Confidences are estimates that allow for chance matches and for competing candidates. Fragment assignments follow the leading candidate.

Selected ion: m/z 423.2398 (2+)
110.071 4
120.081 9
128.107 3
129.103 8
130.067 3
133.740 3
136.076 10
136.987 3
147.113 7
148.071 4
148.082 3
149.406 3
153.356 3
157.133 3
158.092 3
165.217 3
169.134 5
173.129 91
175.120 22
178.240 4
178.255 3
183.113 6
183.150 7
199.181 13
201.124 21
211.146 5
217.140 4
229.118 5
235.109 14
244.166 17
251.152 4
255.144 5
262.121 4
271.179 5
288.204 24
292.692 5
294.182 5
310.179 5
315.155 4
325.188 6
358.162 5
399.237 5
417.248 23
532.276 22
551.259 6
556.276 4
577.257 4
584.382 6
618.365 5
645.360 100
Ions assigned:
175.120 y1 +R
288.204 y2 +L
417.248 y3 +E
532.276 y4 +D
645.360 y5 +L
201.124 b2 +SI
158.092 y1-NH3
271.179 y2-NH3
399.237 y3-H2O
183.113 b2-H2O
173.129 a2
229.118 internal LD
358.162 internal LDE
Assignment: SILDELR
Reliability: probable, 95%
Modified residues: none | Molecular formula: C36H64N10O13 | Calculated monoisotopic mass: 844.4654 Da | Precursor error: -0.5 ppm | Share of listed intensity explained: 62% | Cleavages seen: 5 of 6 | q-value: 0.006 | Protein: Nuclear pore complex protein 5 (npp-5, Q19131) | Position in protein: 359-365 | Species: Caenorhabditis elegans | Residues whose order the peaks leave open: S1-I2

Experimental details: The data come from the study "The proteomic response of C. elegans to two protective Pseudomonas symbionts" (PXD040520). The sample analysed here came from Caenorhabditis elegans. Recorded for this sample: material: whole body; genotype: wild type; treatment: Escherichia coli OP50 (control); time: 12 h post L4 (young adult); medium: peptone-free medium plates. Proteolysis: trypsin. MS instrument: Orbitrap Fusion Lumos | fragmentation: HCD.